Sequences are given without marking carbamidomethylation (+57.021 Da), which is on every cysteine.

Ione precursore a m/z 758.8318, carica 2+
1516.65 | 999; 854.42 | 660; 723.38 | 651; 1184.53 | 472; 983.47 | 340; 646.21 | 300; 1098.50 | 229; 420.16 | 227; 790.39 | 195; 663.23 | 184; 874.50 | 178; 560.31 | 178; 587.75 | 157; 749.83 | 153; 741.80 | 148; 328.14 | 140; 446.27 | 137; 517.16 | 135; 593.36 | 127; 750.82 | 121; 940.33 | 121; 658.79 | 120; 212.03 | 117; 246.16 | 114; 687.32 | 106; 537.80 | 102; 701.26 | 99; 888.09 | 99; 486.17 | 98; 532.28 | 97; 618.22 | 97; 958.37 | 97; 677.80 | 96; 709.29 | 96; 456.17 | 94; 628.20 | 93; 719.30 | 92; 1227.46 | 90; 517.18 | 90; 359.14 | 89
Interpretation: SGGMSNEMYNTVAR, almost certain
Formula: C60H97N19O23S2
Backbone bonds with an ion: 7 of 13
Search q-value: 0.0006
Observed mass: 1515.649 Da
Interpreted peaks:
ion	m/z
b5	420.16
y4	446.27
b6-NH3	517.16
y5	560.31
b7-NH3	646.21
b7	663.23
y12-H2O++	677.80
y6	723.38
precursor-H2O++	749.83
y7	854.42
b9-NH3	940.33
y8	983.47
y10	1184.53
precursor	1516.65

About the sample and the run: The sample was taken from Arabidopsis thaliana. The sample: material: flower buds; treatment: pull-down with RFP-Trap; extract: formaldehyde cross-linked RFP-Trap immunoprecipitate. Proteolytic enzyme: trypsin. The mass spectrometer used for acquisition was timsTOF Pro 2.